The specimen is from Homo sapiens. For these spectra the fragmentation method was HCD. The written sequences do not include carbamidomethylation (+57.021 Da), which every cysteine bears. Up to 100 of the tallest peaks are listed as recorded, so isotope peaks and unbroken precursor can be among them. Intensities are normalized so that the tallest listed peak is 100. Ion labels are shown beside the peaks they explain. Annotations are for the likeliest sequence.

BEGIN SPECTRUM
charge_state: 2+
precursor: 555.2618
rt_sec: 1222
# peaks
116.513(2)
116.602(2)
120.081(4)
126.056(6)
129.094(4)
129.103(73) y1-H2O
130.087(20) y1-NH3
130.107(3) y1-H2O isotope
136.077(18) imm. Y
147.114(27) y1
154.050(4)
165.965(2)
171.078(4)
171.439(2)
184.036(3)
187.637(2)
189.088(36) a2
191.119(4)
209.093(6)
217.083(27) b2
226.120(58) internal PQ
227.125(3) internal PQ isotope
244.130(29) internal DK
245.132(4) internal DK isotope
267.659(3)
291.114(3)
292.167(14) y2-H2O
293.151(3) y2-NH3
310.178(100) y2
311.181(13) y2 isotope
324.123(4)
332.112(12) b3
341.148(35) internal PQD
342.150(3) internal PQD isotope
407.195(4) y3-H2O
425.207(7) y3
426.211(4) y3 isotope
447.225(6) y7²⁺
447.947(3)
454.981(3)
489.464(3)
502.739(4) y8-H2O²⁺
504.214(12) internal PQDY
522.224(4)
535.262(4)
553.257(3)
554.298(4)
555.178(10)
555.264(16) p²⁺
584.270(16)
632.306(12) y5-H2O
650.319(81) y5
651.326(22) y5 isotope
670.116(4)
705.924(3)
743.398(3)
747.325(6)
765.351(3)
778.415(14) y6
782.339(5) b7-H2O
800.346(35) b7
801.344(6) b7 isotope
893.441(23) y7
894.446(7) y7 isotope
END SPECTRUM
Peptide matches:
- SEDKPQDYK: 0.99
Modifications: none | Chemical formula: C47H72N12O19 | Error: +4.8 ppm | Bonds covered: 6 of 8 | Organism: Homo sapiens | Measured neutral mass: 1108.509 Da